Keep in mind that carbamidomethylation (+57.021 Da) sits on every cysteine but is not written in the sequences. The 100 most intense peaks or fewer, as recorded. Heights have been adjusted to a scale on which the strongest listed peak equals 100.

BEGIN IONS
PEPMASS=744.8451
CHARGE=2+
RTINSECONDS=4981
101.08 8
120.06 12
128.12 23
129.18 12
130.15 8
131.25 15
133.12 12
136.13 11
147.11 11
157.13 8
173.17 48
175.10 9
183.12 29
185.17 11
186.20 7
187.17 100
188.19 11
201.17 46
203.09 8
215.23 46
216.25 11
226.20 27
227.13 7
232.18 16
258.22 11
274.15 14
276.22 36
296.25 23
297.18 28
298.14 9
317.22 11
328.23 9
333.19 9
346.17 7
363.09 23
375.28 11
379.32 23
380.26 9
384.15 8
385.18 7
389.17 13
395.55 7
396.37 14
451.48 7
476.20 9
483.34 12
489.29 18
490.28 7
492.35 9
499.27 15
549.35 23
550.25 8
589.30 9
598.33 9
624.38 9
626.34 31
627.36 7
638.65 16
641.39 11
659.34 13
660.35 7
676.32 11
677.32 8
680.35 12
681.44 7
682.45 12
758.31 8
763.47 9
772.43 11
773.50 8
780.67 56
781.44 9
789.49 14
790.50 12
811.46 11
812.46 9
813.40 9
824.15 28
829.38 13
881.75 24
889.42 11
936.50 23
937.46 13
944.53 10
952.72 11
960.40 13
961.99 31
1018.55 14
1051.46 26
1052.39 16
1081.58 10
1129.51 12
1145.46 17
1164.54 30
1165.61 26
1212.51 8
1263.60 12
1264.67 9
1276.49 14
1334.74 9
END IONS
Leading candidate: TLMGQM(ox)MMGIFGR
Assignment confidence: fairly high, 85%
Modifications: oxidation on M6
Formula: C62H105N17O17S4
Calculated mass: 1487.6757 Da
Mass error: -0.0 ppm
Bonds covered: 9 of 12
From protein: Uncharacterized protein (SPN3US_0022, G5DEB5)
Species: Salmonella phage
Neutral mass: 1487.676 Da
Fragment ions:
175.10 y1
232.18 y2
379.32 y3
492.35 y4
549.35 y5
680.35 y6
811.46 y7
215.23 b2
346.17 b3
157.13 y1-H2O
328.23 b3-H2O
187.17 a2
375.28 a4
120.06 immonium F
550.25 y5 isotope
681.44 y6 isotope

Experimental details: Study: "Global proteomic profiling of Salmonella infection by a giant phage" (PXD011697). The sample under study is from Salmonella phage SPN3US. Experimental condition: material: cells; medium: M9CA medium with glucose. The proteins had been digested by trypsin. Tandem mass spectra were obtained on Orbitrap Fusion Lumos. Fragment tolerance: 0.5 m/z.